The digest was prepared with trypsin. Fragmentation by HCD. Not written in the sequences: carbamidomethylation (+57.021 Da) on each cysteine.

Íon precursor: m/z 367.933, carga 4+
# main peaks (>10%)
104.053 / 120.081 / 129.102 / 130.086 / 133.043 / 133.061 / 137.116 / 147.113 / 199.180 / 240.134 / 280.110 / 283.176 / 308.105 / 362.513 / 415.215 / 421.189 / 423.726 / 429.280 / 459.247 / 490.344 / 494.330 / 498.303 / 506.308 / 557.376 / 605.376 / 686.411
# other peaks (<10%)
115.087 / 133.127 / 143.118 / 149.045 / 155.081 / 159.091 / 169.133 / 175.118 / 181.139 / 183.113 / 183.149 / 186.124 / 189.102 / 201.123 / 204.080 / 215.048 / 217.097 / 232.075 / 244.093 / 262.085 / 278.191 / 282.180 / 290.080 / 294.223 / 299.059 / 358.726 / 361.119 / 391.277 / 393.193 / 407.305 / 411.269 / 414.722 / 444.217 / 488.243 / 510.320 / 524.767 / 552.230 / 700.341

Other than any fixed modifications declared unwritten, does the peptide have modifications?
No modifications to list.

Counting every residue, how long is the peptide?
Its length is 12 residues.

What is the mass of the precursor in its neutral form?
The value is 1467.703 Da, the product of (m/z − 1.00728) and 4.

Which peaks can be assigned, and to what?
147.113 is y1 +K | 429.280 is y4 +PGK | 557.376 is y5 +K | 686.411 is y6 +E | 423.726 is y7^2+ +C | 459.247 is y8^2+ +A | 524.767 is y9^2+ +M | 308.105 is b2 +CF | 421.189 is b3 +L | 552.230 is b4 +M | 129.102 is y1-18 | 130.086 is y1-17 | 411.269 is y4-18 | 414.722 is y7-18^2+ | 415.215 is y7-17^2+ | 133.043 is a1 | 280.110 is a2 | 393.193 is a3 | 155.081 is internal PG | 186.124 is internal GK | 204.080 is internal AC-28 | 232.075 is internal AC | 262.085 is internal CE-28 | 283.176 is internal KPG | 290.080 is internal CE | 361.119 is internal ACE | 104.053 is immonium M | 120.081 is immonium F

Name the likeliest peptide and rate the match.
- CFLMACEKPGKK (near certain, 99%)

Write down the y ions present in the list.
y1, y4, y5, y6, y7, y8 and y9.